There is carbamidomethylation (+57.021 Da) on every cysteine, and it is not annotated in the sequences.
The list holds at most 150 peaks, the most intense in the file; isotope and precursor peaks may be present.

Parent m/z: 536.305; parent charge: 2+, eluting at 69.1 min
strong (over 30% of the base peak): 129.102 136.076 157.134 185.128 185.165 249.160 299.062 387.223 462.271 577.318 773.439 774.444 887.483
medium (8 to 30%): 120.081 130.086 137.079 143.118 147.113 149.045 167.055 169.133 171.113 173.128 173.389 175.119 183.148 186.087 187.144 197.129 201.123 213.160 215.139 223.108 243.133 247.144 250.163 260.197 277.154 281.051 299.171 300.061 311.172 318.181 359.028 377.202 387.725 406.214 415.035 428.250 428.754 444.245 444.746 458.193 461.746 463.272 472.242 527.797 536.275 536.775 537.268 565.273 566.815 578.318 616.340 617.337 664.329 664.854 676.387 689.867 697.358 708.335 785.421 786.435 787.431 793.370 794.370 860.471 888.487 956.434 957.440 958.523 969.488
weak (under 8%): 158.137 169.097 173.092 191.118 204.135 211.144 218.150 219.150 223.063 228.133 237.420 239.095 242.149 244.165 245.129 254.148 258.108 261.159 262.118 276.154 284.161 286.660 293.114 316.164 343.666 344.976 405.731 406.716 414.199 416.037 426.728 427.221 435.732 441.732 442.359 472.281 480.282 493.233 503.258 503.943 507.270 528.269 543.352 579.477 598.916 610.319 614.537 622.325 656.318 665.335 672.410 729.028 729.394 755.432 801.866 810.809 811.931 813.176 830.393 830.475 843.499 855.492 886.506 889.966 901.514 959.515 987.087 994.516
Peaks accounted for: no ion series assigned
Suggested sequence: no reliable match

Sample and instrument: Sample details: organism: human gut microbiota; material: fecal microbes (stool). Digestion was done with trypsin. The instrument was Orbitrap Fusion, and the fragmentation method was HCD.